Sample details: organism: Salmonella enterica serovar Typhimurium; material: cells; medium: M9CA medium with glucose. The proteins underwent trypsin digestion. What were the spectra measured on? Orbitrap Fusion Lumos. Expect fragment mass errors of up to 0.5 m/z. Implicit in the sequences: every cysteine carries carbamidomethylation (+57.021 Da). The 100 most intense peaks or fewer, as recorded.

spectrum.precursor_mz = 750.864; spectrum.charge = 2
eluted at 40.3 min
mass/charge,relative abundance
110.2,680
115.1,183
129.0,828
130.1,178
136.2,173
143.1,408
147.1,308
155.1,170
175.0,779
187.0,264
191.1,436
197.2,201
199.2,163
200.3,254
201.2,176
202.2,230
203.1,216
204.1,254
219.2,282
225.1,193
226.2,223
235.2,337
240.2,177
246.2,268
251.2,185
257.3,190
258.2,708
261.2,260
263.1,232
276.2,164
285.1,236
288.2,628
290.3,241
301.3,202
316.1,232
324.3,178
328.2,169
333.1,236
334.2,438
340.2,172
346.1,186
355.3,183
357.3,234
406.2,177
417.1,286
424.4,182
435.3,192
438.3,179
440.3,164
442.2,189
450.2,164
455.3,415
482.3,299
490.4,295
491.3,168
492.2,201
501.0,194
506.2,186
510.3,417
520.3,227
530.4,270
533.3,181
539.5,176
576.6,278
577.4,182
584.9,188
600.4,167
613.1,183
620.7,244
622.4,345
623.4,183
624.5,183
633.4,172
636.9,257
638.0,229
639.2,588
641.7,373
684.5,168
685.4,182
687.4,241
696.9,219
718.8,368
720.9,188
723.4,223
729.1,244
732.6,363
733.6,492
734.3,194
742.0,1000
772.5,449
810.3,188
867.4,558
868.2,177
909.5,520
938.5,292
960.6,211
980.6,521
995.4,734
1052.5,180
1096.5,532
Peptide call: SMNSTAHNQLEIR (0.99)
PTMs: none | Chemical formula: C60H101N21O22S | Theoretical neutral mass: 1499.7151 Da
Peak assignments: 175.0 [y1 +R]; 288.2 [y2 +I]; 417.1 [y3 +E]; 530.4 [y4 +L]; 772.5 [y6 +NQ]; 909.5 [y7 +H]; 455.3 [y7 2+]; 980.6 [y8 +A]; 584.9 [y10 2+ +ST]; 219.2 [b2 +SM]; 333.1 [b3 +N]; 316.1 [b3-NH3]; 191.1 [a2]; 742.0 [precursor-H2O 2+]; 110.2 [immonium H]